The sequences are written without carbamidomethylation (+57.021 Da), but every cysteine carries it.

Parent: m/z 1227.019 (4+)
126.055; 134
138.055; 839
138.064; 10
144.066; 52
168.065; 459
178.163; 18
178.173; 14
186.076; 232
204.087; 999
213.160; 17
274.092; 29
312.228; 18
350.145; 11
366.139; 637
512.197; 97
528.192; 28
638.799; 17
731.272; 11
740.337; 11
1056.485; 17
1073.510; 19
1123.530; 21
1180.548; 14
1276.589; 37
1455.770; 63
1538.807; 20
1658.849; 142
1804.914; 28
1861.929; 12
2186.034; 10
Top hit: VLVAPPSEEANTTK with an N-glycan of about 3447 Da, composition not settled, taking the precursor as the M+2 isotope peak (highly likely)
Measured neutral mass: 4904.047 Da
Interpreted peaks: 1073.510 = y10; 213.160 = b2; 312.228 = b3; 1056.485 = y10-NH3; 138.055 = ox HexNAc fragment; 144.066 = ox HexNAc fragment; 168.065 = ox HexNAc-2H2O; 186.076 = ox HexNAc-H2O; 204.087 = ox HexNAc; 274.092 = ox NeuAc-H2O; 366.139 = ox HexHexNAc; 512.197 = ox HexHexNAcFuc; 528.192 = ox Hex2HexNAc; 1455.770 = Y0; 1658.849 = Y1; 1804.914 = Y1+Fuc; 1861.929 = Y2; 2186.034 = Y4

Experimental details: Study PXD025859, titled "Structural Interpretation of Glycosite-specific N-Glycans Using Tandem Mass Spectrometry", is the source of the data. Sample conditions: organism: Mus musculus; material: brain; treatment: untreated; extract: C18 desalting, MAX then HILIC glycopeptide enrichment. Proteins were subjected to digestion with trypsin. The instrument in this experiment was Orbitrap Fusion Lumos; ions were fragmented by HCD.